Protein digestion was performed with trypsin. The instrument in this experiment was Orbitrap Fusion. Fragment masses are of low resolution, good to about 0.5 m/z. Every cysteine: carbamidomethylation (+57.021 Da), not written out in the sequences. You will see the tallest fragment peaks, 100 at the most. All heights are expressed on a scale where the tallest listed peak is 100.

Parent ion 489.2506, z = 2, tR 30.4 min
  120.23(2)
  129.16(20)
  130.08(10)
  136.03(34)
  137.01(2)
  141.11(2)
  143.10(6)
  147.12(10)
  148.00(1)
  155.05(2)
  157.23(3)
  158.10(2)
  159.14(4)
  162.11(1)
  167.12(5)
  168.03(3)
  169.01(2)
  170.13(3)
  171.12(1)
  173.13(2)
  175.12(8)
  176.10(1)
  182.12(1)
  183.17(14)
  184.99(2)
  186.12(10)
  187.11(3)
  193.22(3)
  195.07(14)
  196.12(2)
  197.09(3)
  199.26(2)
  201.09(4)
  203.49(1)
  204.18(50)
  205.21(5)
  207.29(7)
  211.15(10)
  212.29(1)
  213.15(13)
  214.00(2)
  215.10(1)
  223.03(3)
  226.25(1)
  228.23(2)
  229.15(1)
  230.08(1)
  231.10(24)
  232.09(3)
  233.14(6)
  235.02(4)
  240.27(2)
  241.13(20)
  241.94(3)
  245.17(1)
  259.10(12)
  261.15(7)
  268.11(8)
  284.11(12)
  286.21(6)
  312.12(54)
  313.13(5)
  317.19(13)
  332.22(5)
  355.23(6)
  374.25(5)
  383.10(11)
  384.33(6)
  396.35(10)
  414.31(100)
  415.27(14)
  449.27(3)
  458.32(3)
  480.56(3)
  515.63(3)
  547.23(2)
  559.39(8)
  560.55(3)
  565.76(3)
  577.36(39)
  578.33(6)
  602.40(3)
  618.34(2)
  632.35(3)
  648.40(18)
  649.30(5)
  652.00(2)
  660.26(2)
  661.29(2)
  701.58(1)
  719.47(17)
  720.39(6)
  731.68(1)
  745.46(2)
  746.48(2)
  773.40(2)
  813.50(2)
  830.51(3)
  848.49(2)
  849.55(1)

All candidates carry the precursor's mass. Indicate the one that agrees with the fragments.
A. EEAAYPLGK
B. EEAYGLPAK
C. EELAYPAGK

Option A. Matches (b and y ions) = 11 for A, 6 for B and 7 for C.

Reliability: 99%
Fragment assignments:
- y1, 147.12
- y2, 204.18
- y3, 317.19
- y4, 414.31
- y5, 577.36
- y6, 648.40
- y7, 719.47
- b2, 259.10
- y1-H2O, 129.16
- y2-H2O, 186.12
- y5-H2O, 559.39
- y8-H2O, 830.51
- b2-H2O, 241.13
- b3-H2O, 312.12
- b4-H2O, 383.10
- b8-H2O, 813.50
- a2, 231.10
- immonium Y, 136.03
- y4 iso1, 415.27
- y5-H2O iso1, 560.55
- y5 iso1, 578.33
- y6 iso1, 649.30
- y7 iso1, 720.39